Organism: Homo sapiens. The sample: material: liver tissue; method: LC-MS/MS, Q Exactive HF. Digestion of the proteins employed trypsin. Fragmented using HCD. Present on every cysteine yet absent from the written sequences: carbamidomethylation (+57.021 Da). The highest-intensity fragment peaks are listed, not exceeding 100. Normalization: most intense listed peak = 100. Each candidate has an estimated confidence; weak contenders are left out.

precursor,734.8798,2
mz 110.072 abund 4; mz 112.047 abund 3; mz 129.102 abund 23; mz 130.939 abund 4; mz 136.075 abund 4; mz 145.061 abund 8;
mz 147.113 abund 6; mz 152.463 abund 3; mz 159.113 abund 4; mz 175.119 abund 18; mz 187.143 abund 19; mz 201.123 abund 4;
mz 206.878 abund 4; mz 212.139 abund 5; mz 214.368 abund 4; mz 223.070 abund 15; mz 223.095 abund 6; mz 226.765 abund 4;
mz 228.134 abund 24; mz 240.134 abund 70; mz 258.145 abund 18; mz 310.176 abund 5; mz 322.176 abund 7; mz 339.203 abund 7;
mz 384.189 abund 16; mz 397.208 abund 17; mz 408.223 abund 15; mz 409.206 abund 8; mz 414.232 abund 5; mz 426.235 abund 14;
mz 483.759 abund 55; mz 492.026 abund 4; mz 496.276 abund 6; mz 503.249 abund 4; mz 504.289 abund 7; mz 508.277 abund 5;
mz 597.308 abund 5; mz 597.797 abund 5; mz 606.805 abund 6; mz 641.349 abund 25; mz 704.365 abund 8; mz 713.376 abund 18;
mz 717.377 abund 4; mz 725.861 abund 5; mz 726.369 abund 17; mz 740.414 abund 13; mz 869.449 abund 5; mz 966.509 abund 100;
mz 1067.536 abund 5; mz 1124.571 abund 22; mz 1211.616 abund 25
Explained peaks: 175.119: y(1), 504.289: y(4), 641.349: y(5), 740.414: y(6), 869.449: y(7), 966.509: y(8), 483.759: y(8)^2+, 1124.571: y(10), 1211.616: y(11), 145.061: b(1), 258.145: b(2), 503.249: b(5), 597.308: y(11)-H2O^2+, 597.797: y(11)-NH3^2+, 240.134: b(2)-H2O, 384.189: b(4)-H2O, 726.369: precursor-NH3^2+, 201.123: internal-LS, 110.072: immonium H
Candidates, best first:
  (carb)-TLSGTPEVHSNKR (0.99)
Calculated mass: 1467.7430 Da; Share of listed intensity explained: 61%; Cleavages seen: 9 of 12; Protein: Collagen alpha-3(VI) chain (COL6A3, P12111); Species: Homo sapiens; Order not shown by the fragments: G4-T5, S10-K12